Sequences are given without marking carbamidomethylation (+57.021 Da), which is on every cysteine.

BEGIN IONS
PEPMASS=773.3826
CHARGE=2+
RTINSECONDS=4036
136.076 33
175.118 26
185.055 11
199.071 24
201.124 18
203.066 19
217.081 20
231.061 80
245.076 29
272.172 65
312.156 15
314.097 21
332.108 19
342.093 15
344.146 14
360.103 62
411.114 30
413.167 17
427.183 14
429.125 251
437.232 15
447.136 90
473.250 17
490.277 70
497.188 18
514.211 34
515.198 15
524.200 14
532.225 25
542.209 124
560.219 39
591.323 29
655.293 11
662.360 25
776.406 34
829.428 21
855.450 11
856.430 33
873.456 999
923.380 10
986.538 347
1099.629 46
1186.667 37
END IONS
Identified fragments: 175.118 y(1) | 199.071 int ES-H2O | 201.124 int SI | 203.066 a(2) | 217.081 int ES | 231.061 b(2) | 245.076 int DE | 332.108 a(3) | 342.093 b(3)-H2O | 360.103 b(3) | 429.125 b(4)-H2O | 437.232 y(8)^2 | 447.136 b(4) | 473.250 y(4)-NH3 | 490.277 y(4) | 532.225 a(5) | 542.209 b(5)-H2O | 560.219 b(5) | 591.323 y(5) | 655.293 b(6)-H2O | 662.360 y(6) | 776.406 y(7) | 855.450 y(8)-H2O | 856.430 y(8)-NH3 | 873.456 y(8) | 986.538 y(9) | 1099.629 y(10) | 1186.667 y(11)
Top candidate: DDESILPNATPFAR (99%)
PTMs: none; Formula: C67H104N18O24; Monoisotopic mass: 1544.7471 Da; Error: +2.3 ppm; Bond coverage: 10 of 13; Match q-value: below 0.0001; From protein: Nuclear pore complex protein Nup85 (SMACR_12117, A0A8S8ZW41); Order not shown by the fragments: P11-A13

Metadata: The biological source of the sample is Sordaria macrospora. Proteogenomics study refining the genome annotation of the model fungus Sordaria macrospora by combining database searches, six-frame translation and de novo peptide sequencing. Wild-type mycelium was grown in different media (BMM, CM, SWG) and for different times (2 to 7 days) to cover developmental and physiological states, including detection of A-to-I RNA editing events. The sample: strain: R19027 (wild type); genotype: wild type; genome: PRJNA391581; material: mycelium; time: 7 days; medium: BMM liquid medium; method: trypsin digestion, pH 8. Proteolysis was carried out with trypsin.